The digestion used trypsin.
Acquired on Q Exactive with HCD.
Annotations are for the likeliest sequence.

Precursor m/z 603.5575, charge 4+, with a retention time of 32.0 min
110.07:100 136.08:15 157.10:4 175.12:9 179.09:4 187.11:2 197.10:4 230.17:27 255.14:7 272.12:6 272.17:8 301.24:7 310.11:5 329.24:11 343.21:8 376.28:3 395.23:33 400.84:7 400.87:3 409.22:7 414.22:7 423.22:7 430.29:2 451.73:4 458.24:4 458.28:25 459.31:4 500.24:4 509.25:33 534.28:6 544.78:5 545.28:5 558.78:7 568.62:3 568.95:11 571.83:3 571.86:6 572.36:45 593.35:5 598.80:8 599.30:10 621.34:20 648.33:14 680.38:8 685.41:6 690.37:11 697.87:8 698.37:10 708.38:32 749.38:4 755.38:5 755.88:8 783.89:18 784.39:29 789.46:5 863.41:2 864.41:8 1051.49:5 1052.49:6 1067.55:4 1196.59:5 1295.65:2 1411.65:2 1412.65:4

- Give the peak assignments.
  175.12: y1 +R
272.17: y2 +P
789.46: y4 +C(+57.02)K(+229.16)
395.23: y4²⁺
1067.55: y6 +YD
534.28: y6²⁺
1196.59: y7 +E
598.80: y7²⁺
1295.65: y8 +V
648.33: y8²⁺
697.87: y9²⁺ +V
755.38: y10²⁺ +D
783.89: y11²⁺ +G
568.62: y12³⁺ +H
329.24: b1 +(+229.16)-V
458.28: b2 +E
621.34: b3 +Y
708.38: b4 +S
423.22: b5²⁺ +H
451.73: b6²⁺ +G
509.25: b7²⁺ +D
558.78: b8²⁺ +V
255.14: y2-NH3
690.37: b4-H2O
414.22: b5-H2O²⁺
500.24: b7-H2O²⁺
301.24: a1
430.29: a2
593.35: a3
680.38: a4
599.30: precursor-NH3⁴⁺
272.12: int(GDV)
310.11: int(HGD)
110.07: imm H
136.08: imm Y
230.17: cleaved tag
698.37: y9²⁺ isotope
755.88: y10²⁺ isotope
784.39: y11²⁺ isotope

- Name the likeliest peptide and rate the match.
  (+229.16)-VEYSHGDVVEYDC(+57.02)K(+229.16)PR
Match confidence: near certain

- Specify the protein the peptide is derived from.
  Complement factor H (Cfh, Q91YB6), residues 646 to 661.

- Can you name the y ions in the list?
  y1, y2, y4, y6, y7, y8, y9, y10, y11 and y12.